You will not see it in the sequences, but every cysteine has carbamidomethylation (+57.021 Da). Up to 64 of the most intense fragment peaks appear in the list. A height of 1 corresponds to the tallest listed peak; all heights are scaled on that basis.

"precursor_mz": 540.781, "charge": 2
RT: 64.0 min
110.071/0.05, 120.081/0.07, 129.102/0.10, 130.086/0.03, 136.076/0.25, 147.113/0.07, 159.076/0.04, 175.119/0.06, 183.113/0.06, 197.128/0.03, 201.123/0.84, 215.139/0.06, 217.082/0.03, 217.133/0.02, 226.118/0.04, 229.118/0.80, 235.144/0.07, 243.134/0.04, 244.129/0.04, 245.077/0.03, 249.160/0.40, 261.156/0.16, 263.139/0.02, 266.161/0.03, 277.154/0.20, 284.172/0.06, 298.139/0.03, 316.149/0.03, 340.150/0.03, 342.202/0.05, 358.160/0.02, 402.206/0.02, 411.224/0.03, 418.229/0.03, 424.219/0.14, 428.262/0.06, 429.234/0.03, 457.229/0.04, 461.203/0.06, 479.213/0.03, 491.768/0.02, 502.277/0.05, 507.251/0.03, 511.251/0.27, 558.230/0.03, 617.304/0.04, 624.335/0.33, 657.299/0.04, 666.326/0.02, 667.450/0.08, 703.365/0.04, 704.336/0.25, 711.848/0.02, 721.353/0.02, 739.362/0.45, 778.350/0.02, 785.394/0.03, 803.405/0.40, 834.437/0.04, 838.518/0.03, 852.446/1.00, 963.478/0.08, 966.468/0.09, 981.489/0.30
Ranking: {"VELDLSYNK": "almost certain, 99%"}
Molecular formula: C48H77N11O17
Calculated monoisotopic mass: 1079.5499 Da
Explained intensity: 67%
Bond coverage: 8 of 8
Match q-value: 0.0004
Neutral mass: 1079.547 Da
Order not shown by the fragments: none
Fragment ions:
- 852.446: y7
- 201.123: a2
- 229.118: b2
- 739.362: y6
- 624.335: y5
- 981.489: y8
- 511.251: y4
- 136.076: imm. Y
- 261.156: y2
- 424.219: y3
- 129.102: y1-H2O
- 963.478: y8-H2O
- 147.113: y1
- 215.139: int. EL-CO
- 342.202: b3
- 243.134: int. EL
- 244.129: y2-NH3
- 457.229: b4
- 834.437: y7-H2O
- 316.149: int. DLS
- 429.234: a4
- 130.086: y1-NH3
- 479.213: int. DLSY
- 298.139: int. DLS-H2O
- 340.150: int. ELD-H2O
- 721.353: y6-H2O
- 358.160: int. ELD

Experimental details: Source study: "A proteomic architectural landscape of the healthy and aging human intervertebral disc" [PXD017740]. organism=Homo sapiens. Experimental condition: material: intervertebral disc; extract: 4M guanidine hydrochloride extract, tryptic peptides; fraction: high pH reversed-phase fraction 2. Peptides were generated by digestion with trypsin. Note that the data were acquired on Orbitrap Fusion Lumos with HCD fragmentation.